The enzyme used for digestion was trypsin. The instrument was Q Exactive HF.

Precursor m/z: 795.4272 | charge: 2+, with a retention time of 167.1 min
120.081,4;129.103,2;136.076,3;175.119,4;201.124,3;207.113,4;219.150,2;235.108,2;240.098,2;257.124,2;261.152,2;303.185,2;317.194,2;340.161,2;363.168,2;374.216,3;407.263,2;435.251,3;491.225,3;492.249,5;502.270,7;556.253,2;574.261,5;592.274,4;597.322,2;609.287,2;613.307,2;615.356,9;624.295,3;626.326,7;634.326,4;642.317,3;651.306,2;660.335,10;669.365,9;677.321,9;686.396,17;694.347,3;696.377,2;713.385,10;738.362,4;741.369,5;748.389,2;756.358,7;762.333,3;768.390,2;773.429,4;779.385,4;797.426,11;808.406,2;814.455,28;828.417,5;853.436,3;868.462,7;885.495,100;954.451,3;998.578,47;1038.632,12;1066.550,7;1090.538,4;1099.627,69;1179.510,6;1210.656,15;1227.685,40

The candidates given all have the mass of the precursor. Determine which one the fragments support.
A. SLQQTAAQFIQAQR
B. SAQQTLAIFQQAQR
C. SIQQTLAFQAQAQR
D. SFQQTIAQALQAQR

Choose D, SFQQTIAQALQAQR. Count the b and y ions that match: 6 for A, 3 for B, 4 for C and 14 for D.

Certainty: secure, 99%
Assignments:
175.119 → y1 +R
374.216 → y3 +AQ
502.270 → y4 +Q
615.356 → y5 +L
686.396 → y6 +A
814.455 → y7 +Q
885.495 → y8 +A
998.578 → y9 +I
1099.627 → y10 +T
1227.685 → y11 +Q
235.108 → b2 +SF
363.168 → b3 +Q
491.225 → b4 +Q
592.274 → b5 +T
669.365 → y6-NH3
797.426 → y7-NH3
868.462 → y8-NH3
1210.656 → y11-NH3
574.261 → b5-H2O
207.113 → a2
257.124 → QQ internal
120.081 → imm. F